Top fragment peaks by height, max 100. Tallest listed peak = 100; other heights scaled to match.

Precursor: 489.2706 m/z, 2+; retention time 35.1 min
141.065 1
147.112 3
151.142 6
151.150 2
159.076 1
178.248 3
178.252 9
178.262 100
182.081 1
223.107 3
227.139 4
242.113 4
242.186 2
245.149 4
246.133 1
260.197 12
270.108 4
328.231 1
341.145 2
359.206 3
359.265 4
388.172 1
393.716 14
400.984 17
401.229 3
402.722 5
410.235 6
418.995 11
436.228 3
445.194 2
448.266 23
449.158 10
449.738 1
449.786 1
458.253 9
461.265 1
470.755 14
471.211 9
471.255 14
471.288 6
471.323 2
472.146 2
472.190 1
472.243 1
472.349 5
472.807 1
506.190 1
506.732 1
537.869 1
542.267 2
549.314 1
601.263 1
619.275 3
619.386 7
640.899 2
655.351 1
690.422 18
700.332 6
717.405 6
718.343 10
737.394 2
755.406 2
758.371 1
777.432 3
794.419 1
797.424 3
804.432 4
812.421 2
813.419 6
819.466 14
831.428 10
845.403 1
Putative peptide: GTEAM(+15.99)LVLK - 99%
Mods: oxidation on M5; Calculated mass: 976.5263 Da; Mass error: +0.3 ppm; Bond coverage: 7 of 8; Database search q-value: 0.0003; Protein match: GPI-anchor transamidase component PIGU (PIGU, Q9H490); Taxon: Homo sapiens; Observed mass: 976.527 Da
What each peak is: b2-H2O+ at 141.065; y1+ at 147.112; b2+ at 159.076; y2-H2O+ at 242.186; y2+ at 260.197; b3-H2O+ at 270.108; b4-H2O+ at 341.145; y3+ at 359.265; y7-H2O++ at 401.229; y7++ at 410.235; y4+ at 472.349; b5+ at 506.190; b6-H2O+ at 601.263; b6+ at 619.275; y5+ at 619.386; y6+ at 690.422; b7-H2O+ at 700.332; b7+ at 718.343; b8-H2O+ at 813.419; y7+ at 819.466; b8+ at 831.428
Probable co-eluting peptide: ATSPALFNR, 2+, precursor 488.76. Ions: y3+ at 436.228; y4+ at 549.314; y6+ at 717.405; y7+ at 804.432

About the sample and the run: Origin (species): Homo sapiens. Sample conditions: material: brain tumor tissue; clinical group: medulloblastoma; extract: HLA class I immunoprecipitation (W6/32). These peptides were analyzed without prior protease digestion. Mass spectrometer Orbitrap Fusion Lumos, fragmentation CID.